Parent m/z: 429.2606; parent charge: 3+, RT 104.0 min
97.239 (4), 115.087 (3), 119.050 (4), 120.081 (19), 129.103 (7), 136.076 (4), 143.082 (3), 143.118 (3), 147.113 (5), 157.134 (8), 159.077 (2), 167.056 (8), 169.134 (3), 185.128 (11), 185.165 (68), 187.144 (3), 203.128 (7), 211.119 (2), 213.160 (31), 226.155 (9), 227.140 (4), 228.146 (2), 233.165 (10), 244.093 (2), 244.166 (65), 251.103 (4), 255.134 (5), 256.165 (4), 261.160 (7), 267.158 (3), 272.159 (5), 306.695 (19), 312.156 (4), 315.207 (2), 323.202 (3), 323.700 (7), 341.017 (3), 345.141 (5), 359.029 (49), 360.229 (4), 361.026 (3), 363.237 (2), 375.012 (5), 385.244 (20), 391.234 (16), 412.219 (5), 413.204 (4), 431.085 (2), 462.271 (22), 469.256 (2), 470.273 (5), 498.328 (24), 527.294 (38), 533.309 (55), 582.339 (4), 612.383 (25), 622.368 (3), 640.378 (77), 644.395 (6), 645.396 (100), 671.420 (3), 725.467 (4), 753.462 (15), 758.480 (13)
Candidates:
- ARIEGLLAAFPK, 99%
Elemental formula: C60H100N16O15
Calculated monoisotopic mass: 1284.7554 Da
Mass error: +3.5 ppm
Intensity explained: 45%
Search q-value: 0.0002
Protein: Coatomer subunit delta (deltaCOP, Q9W555)
Taxon: Drosophila melanogaster
Measured neutral mass: 1284.760 Da
Peak labels: 640.378 -> b6 | 244.166 -> y2 | 533.309 -> y5 | 527.294 -> b5 | 612.383 -> a6 | 462.271 -> y4 | 120.081 -> Imm-F | 391.234 -> y3 | 753.462 -> b7 | 226.155 -> y2-H2O | 323.700 -> y6^2+ | 129.103 -> y1-H2O | 470.273 -> b4 | 147.113 -> y1 | 227.140 -> y2-NH3 | 725.467 -> a7 | 256.165 -> internal-LAA | 267.158 -> y5^2+ | 622.368 -> b6-H2O | 211.119 -> b2-NH3 | 228.146 -> b2

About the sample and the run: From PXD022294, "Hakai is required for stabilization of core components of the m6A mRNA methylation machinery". The sample was prepared from Drosophila melanogaster. Recorded for this sample: strain: S2R+; material: cells; silac mix: Hakai knockdown (heavy) vs lacZ control knockdown (light), forward. Digest: trypsin. The mass spectrometer used was Q Exactive Plus, with HCD as the fragmentation method.